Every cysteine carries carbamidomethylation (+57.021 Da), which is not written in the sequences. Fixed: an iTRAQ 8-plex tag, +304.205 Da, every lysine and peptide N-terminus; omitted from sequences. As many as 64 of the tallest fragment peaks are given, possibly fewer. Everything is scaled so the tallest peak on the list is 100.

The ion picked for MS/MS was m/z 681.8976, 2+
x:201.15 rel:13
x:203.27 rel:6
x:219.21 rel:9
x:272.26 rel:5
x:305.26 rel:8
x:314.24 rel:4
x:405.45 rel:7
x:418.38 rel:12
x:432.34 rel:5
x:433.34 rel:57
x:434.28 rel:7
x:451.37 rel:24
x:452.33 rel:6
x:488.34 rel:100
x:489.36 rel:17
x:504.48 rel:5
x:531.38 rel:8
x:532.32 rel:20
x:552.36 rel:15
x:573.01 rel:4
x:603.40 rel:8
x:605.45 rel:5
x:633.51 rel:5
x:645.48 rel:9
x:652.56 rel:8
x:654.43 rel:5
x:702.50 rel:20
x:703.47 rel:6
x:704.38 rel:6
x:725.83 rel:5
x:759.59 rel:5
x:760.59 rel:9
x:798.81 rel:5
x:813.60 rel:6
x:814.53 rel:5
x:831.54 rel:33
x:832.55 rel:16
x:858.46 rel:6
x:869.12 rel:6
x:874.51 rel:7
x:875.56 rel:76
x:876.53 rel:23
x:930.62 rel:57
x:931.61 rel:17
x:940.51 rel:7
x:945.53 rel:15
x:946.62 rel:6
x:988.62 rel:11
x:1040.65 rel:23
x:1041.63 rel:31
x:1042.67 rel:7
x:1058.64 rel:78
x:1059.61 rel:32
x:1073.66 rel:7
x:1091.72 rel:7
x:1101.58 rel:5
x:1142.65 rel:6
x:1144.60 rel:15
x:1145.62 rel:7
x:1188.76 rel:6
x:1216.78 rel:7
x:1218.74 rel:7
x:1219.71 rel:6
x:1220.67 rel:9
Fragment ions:
y4+	488.34
y5+ +D	603.40
y6+ +V	702.50
y7+ +E	831.54
y8+ +V	930.62
b1+ +Q	433.34
b2+ +V	532.32
b4+ +EV	760.59
b5+ +D	875.56
b6+ +L	988.62
b7+ +L	1101.58
b8+ +S	1188.76
y7-H2O+	813.60
b5-NH3+	858.46
a1+	405.45
a2+	504.48
a3+	633.51
b1+ isotope	434.28
y4+ isotope	489.36
y6+ isotope	703.47
y7+ isotope	832.55
b5+ isotope	876.53
y8+ isotope	931.61
Ranking: {"QVEVDLLSR": "high"}
Mods: only the fixed ones | Molecular formula: C52[13C]7H103N16[15N]O19 | Calculated mass: 1361.7821 Da | Backbone bonds with an ion: 8 of 8 | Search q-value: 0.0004 | Protein: Ceramide synthase 2 (Cers2, G3V8V4)

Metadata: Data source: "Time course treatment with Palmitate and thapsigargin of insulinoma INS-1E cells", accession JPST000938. Sample species: Rattus rattus. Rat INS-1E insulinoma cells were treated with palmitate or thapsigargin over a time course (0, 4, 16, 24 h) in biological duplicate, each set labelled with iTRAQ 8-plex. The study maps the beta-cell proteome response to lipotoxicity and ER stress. Sample conditions: material: INS-1E insulinoma cells; strain: INS-1E. Cleavage enzyme: trypsin. Measured on LTQ Orbitrap Velos (CID). The fragment scans are low resolution (about ±0.5 m/z).